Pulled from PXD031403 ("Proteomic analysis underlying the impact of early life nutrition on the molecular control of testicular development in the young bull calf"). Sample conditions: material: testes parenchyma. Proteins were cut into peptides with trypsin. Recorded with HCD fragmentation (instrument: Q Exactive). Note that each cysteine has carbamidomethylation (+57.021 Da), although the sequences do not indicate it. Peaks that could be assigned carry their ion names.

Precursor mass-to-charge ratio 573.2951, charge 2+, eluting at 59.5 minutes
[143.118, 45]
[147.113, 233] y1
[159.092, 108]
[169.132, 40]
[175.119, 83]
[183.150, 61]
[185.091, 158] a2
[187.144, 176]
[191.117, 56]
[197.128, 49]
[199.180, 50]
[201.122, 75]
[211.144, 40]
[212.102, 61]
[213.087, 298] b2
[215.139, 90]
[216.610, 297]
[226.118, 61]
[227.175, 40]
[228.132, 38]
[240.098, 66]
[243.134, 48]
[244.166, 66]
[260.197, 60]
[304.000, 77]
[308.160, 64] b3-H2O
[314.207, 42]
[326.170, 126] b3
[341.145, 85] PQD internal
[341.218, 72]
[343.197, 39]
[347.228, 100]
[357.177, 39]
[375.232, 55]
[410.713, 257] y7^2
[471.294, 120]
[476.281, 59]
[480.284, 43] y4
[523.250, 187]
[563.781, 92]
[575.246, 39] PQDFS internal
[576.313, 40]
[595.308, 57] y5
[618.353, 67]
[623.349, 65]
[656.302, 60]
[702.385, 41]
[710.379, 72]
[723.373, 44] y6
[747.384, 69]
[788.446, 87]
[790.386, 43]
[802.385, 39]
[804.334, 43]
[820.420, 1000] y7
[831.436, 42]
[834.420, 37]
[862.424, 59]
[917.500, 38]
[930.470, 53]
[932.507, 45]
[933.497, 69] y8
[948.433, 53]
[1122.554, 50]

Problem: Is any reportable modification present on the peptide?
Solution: No, none.

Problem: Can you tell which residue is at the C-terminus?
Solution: K = lysine.

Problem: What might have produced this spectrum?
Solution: {"DPLPQDFSVK": "near certain"}

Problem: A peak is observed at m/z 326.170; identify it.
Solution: m/z 326.170, ion b3, the first 3 residues (DPL), charge 1+.

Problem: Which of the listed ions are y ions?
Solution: y1, y4, y5, y6, y7 and y8.

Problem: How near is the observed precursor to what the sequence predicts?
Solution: Using the theoretical m/z of 573.2955, one obtains an error of -0.7 ppm.

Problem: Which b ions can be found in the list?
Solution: b2 and b3.